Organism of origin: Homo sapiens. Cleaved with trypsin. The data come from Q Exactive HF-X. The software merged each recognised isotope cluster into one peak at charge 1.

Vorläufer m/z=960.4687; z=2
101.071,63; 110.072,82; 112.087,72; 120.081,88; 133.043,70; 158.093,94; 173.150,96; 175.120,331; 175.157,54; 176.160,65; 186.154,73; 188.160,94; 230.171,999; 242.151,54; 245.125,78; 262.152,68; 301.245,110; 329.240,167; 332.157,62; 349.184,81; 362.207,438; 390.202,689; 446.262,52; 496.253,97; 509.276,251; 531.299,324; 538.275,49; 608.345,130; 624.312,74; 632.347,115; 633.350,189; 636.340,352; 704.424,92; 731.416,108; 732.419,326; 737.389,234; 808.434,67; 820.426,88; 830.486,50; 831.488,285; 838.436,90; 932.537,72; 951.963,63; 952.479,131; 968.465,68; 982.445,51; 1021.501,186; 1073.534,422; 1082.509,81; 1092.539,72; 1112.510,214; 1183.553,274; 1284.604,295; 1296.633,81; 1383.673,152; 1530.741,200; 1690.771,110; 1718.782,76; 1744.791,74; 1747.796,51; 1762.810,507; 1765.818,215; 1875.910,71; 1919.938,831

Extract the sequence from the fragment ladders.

With m/z 960.4687 and charge 2+, the precursor has a neutral mass of 1918.923 Da.

y series | from C-terminus | start H2O + H+ (19.018):
y1 175.120: +156.102 = R
y2 262.152: +87.032 = S
y3 349.184: +87.032 = S
y4 496.253: +147.069 = F
y5 624.312: +128.059 = Q
y7 808.434: +184.122 = perhaps A + L/I (order unknown)
y8 968.465: +160.031 = C(+57.02)
y9 1082.509: +114.044 = N
y11 1284.604: +202.095 = perhaps A + M, or T + T (order unknown)
y12 1383.673: +99.069 = V
y13 1530.741: +147.068 = F
From: last y ion; to: whole peptide (MH+); difference: 389.19 = C(+57.02) with the terminal +229.16

The b ions, taken from the N-terminus, build up from a proton (1.007):
b1 390.202: +389.195 = C(+57.02) with the terminal +229.16
b3 636.340: +246.138 = perhaps F + V (order unknown)
b4 737.389: +101.049 = T
b5 838.436: +101.047 = T
b6 952.479: +114.043 = N
b7 1112.510: +160.031 = C(+57.02)
b8 1183.553: +71.043 = A
b9 1296.633: +113.080 = L/I

The match is [+229.1629]-C[+57.0215]FVTTNC[+57.0215]ALQFSSR (calculated mass 1918.923 Da). Telling L from I takes more than these masses.

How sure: almost certain, 99%
Identified fragments:
| m/z | ion |
|---|---|
| 101.071 | Q immonium |
| 112.087 | R-NH3 immonium |
| 120.081 | F immonium |
| 133.043 | C(cam) immonium |
| 158.093 | y1-NH3 |
| 175.120 | y1 |
| 230.171 | cleaved tag |
| 242.151 | int(LQ) |
| 245.125 | y2-NH3 |
| 262.152 | y2 |
| 332.157 | y3-NH3 |
| 349.184 | y3 |
| 362.207 | a1 |
| 390.202 | b1 |
| 496.253 | y4 |
| 509.276 | a2 |
| 608.345 | a3 |
| 624.312 | y5 |
| 636.340 | b3 |
| 737.389 | b4 |
| 808.434 | y7 |
| 820.426 | b5-H2O |
| 838.436 | b5 |
| 951.963 | p-NH3^2 |
| 952.479 | b6 |
| 968.465 | y8 |
| 1082.509 | y9 |
| 1112.510 | b7 |
| 1183.553 | b8 |
| 1284.604 | y11 |
| 1296.633 | b9 |
| 1383.673 | y12 |
| 1530.741 | y13 |
| 1919.938 | p |